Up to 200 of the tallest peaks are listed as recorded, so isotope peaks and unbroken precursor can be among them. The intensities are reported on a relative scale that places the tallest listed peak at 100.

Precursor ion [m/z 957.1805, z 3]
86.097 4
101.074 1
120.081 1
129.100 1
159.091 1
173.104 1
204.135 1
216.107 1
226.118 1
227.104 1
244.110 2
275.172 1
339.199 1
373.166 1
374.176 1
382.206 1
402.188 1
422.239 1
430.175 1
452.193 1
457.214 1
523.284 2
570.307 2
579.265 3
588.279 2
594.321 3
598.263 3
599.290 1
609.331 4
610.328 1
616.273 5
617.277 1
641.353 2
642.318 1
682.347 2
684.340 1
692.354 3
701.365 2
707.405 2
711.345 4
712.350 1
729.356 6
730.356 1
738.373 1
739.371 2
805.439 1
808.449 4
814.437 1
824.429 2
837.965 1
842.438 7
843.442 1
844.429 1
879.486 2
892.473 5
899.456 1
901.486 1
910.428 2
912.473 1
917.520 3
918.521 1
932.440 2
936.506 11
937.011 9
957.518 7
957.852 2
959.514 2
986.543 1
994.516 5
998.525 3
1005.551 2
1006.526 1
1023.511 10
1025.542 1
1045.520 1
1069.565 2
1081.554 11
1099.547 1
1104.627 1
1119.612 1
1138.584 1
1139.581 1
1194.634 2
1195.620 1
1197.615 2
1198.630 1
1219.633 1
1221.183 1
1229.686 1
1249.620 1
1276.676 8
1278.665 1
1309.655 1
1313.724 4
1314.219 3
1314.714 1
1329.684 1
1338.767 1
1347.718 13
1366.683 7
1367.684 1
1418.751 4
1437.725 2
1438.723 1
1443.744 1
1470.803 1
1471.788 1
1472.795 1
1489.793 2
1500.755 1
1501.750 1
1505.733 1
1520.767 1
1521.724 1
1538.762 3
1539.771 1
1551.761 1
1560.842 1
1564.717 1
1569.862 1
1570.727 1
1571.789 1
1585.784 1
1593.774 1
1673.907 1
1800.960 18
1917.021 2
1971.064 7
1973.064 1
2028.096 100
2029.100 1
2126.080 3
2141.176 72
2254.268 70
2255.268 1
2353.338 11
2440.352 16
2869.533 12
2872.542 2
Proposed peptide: GWGESVIIGVAGAGQEIATRPFQLVTGR
Match confidence: 90%
PTMs: none | Precursor error: -1.7 ppm | Explained intensity: 73% | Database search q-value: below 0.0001 | Measured neutral mass: 2868.520 Da
Matched peaks:
L/I immonium	86.097
F immonium	120.081
W immonium	159.091
b2	244.110
b4	430.175
a6	588.279
b6-18	598.263
b6	616.273
b6 M+1	617.277
a7	701.365
b7-18	711.345
b7-18 M+1	712.350
b7	729.356
b7 M+1	730.356
y14^2	808.449
b8-18	824.429
b8	842.438
b8 M+1	843.442
y17-17^2	892.473
b9	899.456
y8	917.520
y8 M+1	918.521
y18^2	936.506
y18^2 M+1	937.011
b10	998.525
y20-18^2	1005.551
b21^2	1025.542
b11	1069.565
b13	1197.615
b24^2	1219.633
y25-17^2	1276.676
y26^2	1313.724
y26^2 M+1	1314.219
y26^2 M+2	1314.714
y13-17	1470.803
y17	1800.960
y19	1971.064
y20	2028.096
y20 M+1	2029.100
y21	2141.176
y22	2254.268
y22 M+1	2255.268
y23	2353.338
y24	2440.352
precursor	2869.533

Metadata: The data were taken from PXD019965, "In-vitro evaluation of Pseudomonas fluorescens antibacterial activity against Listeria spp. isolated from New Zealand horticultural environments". The sample material stems from Pseudomonas fluorescens. The peptides come from proteins digested with trypsin. The experiment used TripleTOF 6600 as its mass spectrometer.